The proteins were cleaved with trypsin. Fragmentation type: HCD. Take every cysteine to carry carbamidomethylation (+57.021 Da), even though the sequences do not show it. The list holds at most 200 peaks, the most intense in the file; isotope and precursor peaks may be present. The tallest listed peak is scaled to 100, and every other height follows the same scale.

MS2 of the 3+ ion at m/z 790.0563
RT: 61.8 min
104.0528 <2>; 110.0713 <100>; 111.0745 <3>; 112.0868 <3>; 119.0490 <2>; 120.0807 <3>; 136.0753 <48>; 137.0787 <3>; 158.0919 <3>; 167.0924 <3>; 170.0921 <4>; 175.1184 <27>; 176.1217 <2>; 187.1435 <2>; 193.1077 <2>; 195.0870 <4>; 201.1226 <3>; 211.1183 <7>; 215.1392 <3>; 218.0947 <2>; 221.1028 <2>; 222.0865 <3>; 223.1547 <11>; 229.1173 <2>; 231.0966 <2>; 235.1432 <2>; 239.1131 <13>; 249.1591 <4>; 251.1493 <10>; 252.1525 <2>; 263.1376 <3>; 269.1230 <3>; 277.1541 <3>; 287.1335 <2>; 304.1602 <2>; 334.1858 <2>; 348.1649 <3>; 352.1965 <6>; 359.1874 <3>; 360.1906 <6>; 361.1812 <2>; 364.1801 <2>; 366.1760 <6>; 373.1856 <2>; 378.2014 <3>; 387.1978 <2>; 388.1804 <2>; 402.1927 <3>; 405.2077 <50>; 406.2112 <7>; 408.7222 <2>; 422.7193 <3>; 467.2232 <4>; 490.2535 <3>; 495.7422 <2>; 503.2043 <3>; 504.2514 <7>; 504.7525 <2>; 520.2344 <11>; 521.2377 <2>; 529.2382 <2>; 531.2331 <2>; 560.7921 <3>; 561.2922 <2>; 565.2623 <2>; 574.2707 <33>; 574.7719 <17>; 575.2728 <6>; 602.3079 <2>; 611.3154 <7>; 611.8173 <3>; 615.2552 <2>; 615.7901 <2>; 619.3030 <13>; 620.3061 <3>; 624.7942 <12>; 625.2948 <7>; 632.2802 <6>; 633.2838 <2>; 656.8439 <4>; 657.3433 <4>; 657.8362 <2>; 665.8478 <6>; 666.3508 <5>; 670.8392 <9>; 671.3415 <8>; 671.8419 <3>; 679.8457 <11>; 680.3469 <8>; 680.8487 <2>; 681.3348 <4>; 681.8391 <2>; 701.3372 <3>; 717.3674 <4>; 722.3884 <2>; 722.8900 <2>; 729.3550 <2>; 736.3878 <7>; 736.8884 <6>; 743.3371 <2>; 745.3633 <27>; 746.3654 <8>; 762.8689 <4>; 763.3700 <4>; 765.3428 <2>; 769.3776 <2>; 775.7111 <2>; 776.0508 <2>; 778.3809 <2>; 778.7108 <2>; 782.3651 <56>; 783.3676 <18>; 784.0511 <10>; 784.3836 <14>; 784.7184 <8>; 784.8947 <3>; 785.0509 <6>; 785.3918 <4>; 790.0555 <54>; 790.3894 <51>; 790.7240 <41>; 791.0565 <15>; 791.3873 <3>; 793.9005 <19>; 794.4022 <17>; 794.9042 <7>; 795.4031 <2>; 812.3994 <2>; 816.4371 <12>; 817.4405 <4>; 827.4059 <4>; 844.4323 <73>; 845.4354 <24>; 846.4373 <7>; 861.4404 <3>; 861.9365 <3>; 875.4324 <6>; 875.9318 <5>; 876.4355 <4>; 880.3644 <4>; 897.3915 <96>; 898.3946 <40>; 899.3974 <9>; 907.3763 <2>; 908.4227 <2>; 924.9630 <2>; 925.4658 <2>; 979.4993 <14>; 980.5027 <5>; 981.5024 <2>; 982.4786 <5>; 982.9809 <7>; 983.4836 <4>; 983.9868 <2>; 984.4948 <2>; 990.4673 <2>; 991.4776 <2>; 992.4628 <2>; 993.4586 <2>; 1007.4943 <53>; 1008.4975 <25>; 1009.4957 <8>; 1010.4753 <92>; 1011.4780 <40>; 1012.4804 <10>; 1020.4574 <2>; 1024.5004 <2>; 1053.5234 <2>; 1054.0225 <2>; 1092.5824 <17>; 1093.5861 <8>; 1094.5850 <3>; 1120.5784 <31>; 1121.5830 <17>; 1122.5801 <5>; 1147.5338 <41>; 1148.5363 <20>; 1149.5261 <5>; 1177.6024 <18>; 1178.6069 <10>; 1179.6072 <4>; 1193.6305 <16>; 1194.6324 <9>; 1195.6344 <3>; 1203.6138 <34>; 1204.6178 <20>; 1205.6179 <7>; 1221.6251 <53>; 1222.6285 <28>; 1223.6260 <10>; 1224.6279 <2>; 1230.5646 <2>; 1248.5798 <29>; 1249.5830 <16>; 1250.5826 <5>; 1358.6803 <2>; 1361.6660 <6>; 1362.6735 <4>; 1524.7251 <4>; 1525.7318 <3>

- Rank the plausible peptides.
  1. NMRETLVYLTHLDYVDTER - near certain, 99%

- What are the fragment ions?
  110.0713: H immonium
897.3915: y7
1010.4753: y8
844.4323: b7
782.3651: y6
790.0555: parent+++
1221.6251: b10
1007.4943: b8
790.3894: parent+++ isotope
405.2077: y3
136.0753: Y immonium
790.7240: parent+++ 2nd isotope
1147.5338: y9
1011.4780: y8 isotope
898.3946: y7 isotope
1203.6138: b10-H2O
574.2707: y9++
1120.5784: b9
1248.5798: y10
1222.6285: b10 isotope
175.1184: y1
745.3633: b6
1008.4975: b8 isotope
845.4354: b7 isotope
1204.6178: b10-H2O isotope
1148.5363: y9 isotope
793.9005: b13++
783.3676: y6 isotope
1092.5824: a9
794.4022: b13++ isotope
574.7719: y9++ isotope
1121.5830: b9 isotope
1249.5830: y10 isotope
1193.6305: a10
791.0565: parent+++ 3rd isotope
784.3836: parent-H2O+++ isotope
979.4993: a8
619.3030: y5
239.1131: internal-TH
624.7942: y10++
816.4371: a7
520.2344: y4
679.8457: b11++
223.1547: internal-HL-CO
1223.6260: b10 2nd isotope
251.1493: internal-HL
1012.4804: y8 2nd isotope
784.0511: parent-H2O+++
1194.6324: a10 isotope
899.3974: y7 2nd isotope
670.8392: b11-H2O++
1093.5861: a9 isotope
746.3654: b6 isotope
680.3469: b11++ isotope
671.3415: b11-H2O++ isotope
1009.4957: b8 2nd isotope
784.7184: parent-H2O+++ 2nd isotope
611.3154: b10++
625.2948: y10++ isotope
846.4373: b7 2nd isotope
504.2514: b8++
736.3878: b12++
982.9809: b16++ isotope
406.2112: y3 isotope
1205.6179: b10-H2O 2nd isotope
211.1183: internal-TH-CO
794.9042: b13++ 2nd isotope
352.1965: internal-LTH
360.1906: internal-YLT-H2O
632.2802: b5
575.2728: y9++ 2nd isotope
366.1760: internal-HLD
736.8884: b12++ isotope
1361.6660: y11
875.4324: b14++
785.0509: parent-H2O+++ 3rd isotope
980.5027: a8 isotope
982.4786: b16++
1122.5801: b9 2nd isotope
1250.5826: y10 2nd isotope
875.9318: b14++ isotope
827.4059: b7-NH3
717.3674: a6
1362.6735: y11 isotope
467.2232: internal-THLD
983.4836: b16++ 2nd isotope
762.8689: y12++
1524.7251: y12
817.4405: a7 isotope
681.3348: y11++
785.3918: b13-H2O++ isotope
763.3700: y12++ isotope
249.1591: internal-YL-CO
876.4355: b14++ 2nd isotope
880.3644: y7-NH3
137.0787: Y immonium isotope
1195.6344: a10 2nd isotope
111.0745: H immonium isotope
611.8173: b10++ isotope
422.7193: b7++
277.1541: internal-YL
560.7921: b9++
503.2043: y4-NH3
620.3061: y5 isotope
1094.5850: a9 2nd isotope
201.1226: internal-LD-CO
158.0919: y1-NH3
402.1927: b3
1525.7318: y12 isotope
215.1392: internal-TL
784.8947: b13-H2O++
671.8419: b11-H2O++ 2nd isotope
112.0868: R-NH3 immonium
378.2014: internal-YLT
263.1376: internal-VY
388.1804: y3-NH3
304.1602: y2
925.4658: b15++ isotope
1230.5646: y10-H2O
235.1432: internal-VY-CO
221.1028: internal-TH-H2O
373.1856: b6++
104.0528: M immonium
602.3079: b10-H2O++
992.4628: y8-H2O
504.7525: b8++ isotope
1224.6279: b10 3rd isotope
1054.0225: y17-NH3++ isotope
218.0947: a2
176.1217: y1 isotope
633.2838: b5 isotope
561.2922: b9++ isotope
364.1801: b6-H2O++
983.9868: b16++ 3rd isotope
615.2552: b5-NH3
795.4031: b13++ 3rd isotope
1053.5234: y17-NH3++
565.2623: y9-H2O++
924.9630: b15++
229.1173: internal-LD
981.5024: a8 2nd isotope
993.4586: y8-H2O isotope
680.8487: b11++ 2nd isotope
521.2377: y4 isotope
531.2331: b4
231.0966: internal-ET
334.1858: internal-LTH-H2O
529.2382: internal-HLDY
287.1335: y2-NH3
765.3428: y6-NH3
991.4776: b8-NH3 isotope
990.4673: b8-NH3
187.1435: internal-TL-CO
681.8391: y11++ isotope
812.3994: y13++
252.1525: internal-HL isotope
615.7901: y10-H2O++
495.7422: b8-NH3++
387.1978: y3-H2O
1358.6803: b11

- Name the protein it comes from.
  Exportin-1 (XPO1, O14980), residues 456 to 474.